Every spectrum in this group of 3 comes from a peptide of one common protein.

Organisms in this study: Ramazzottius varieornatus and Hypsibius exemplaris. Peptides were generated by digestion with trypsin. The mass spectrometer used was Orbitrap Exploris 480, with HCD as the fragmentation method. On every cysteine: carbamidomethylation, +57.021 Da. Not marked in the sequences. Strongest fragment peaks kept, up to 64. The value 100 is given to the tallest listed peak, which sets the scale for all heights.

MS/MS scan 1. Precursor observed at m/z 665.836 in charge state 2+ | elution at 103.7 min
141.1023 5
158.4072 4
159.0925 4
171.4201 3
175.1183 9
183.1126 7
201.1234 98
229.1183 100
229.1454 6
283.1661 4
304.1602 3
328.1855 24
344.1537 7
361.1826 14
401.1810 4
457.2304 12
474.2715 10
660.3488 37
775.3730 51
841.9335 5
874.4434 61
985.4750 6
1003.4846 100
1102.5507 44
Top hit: DLVEVDWIGER
Estimated probability: 99%
Peaks accounted for: b2 = 229.1183 | y8 = 1003.4846 | a2 = 201.1234 | y7 = 874.4434 | y6 = 775.3730 | y9 = 1102.5507 | y5 = 660.3488 | b3 = 328.1855 | y3 = 361.1826 | b4 = 457.2304 | y4 = 474.2715 | y1 = 175.1183 | y3-NH3 = 344.1537 | y8-H2O = 985.4750 | internal VDW = 401.1810 | immonium W = 159.0925 | y2 = 304.1602

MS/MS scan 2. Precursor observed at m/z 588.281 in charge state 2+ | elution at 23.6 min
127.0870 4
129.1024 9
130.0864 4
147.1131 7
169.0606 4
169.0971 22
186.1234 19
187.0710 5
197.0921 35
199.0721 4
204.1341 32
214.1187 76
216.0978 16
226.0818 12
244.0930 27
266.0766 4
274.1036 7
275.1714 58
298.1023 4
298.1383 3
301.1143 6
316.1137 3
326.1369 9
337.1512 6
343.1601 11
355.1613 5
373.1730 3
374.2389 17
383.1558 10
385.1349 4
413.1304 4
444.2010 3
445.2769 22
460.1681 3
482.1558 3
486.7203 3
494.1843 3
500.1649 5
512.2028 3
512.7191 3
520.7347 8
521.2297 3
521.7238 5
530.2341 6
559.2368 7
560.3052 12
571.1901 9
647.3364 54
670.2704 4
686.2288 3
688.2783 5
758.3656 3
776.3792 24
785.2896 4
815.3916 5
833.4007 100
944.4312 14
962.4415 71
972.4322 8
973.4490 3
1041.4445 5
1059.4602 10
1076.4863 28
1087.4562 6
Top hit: VNEGESDAVAGK
Estimated probability: 99%
Peaks accounted for: y9 = 833.4007 | b2 = 214.1187 | y10 = 962.4415 | y3 = 275.1714 | y7 = 647.3364 | b2-NH3 = 197.0921 | y2 = 204.1341 | y11 = 1076.4863 | internal NE = 244.0930 | y8 = 776.3792 | y5 = 445.2769 | a2 = 186.1234 | y4 = 374.2389 | internal NE-CO = 216.0978 | y10-H2O = 944.4312 | internal NE-H2O = 226.0818 | y6 = 560.3052 | b3 = 343.1601 | y11-NH3 = 1059.4602 | b4-NH3 = 383.1558 | b3-NH3 = 326.1369 | y1-H2O = 129.1024 | b10 = 972.4322 | y1 = 147.1131 | internal GES = 274.1036 | y11-NH3++ = 530.2341 | internal NEG = 301.1143 | y9-H2O = 815.3916 | internal EG = 187.0710 | y1-NH3 = 130.0864 | b8-NH3 = 785.2896 | internal EG-H2O = 169.0606 | internal EGE-H2O = 298.1023 | internal EGE = 316.1137 | internal SDAV = 373.1730 | y8-H2O = 758.3656 | b5-NH3 = 512.2028

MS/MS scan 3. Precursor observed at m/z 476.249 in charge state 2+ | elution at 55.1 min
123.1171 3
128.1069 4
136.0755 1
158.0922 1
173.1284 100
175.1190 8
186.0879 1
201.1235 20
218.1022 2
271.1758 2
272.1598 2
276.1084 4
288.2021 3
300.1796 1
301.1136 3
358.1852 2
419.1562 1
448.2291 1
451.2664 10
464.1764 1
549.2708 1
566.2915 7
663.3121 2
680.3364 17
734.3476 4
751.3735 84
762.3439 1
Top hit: SIANDYLR
Estimated probability: 99%
Peaks accounted for: a2 = 173.1284 | y6 = 751.3735 | b2 = 201.1235 | y5 = 680.3364 | y3 = 451.2664 | y1 = 175.1190 | y4 = 566.2915 | y6-NH3 = 734.3476 | internal AND = 301.1136 | y2 = 288.2021 | y5-NH3 = 663.3121 | b3 = 272.1598 | y2-NH3 = 271.1758 | y1-NH3 = 158.0922 | internal ANDY = 464.1764 | internal AN = 186.0879 | immonium Y = 136.0755 | y4-NH3 = 549.2708

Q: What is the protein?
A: Uncharacterized protein (RvY_00406-1, A0A1D1UGB4, Ramazzottius varieornatus).

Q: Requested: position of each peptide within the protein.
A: VNEGESDAVAGK (2-13), SIANDYLR (214-221), DLVEVDWIGER (322-332).

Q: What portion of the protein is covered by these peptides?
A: The protein has 339 residues and they cover 31 of them (9%).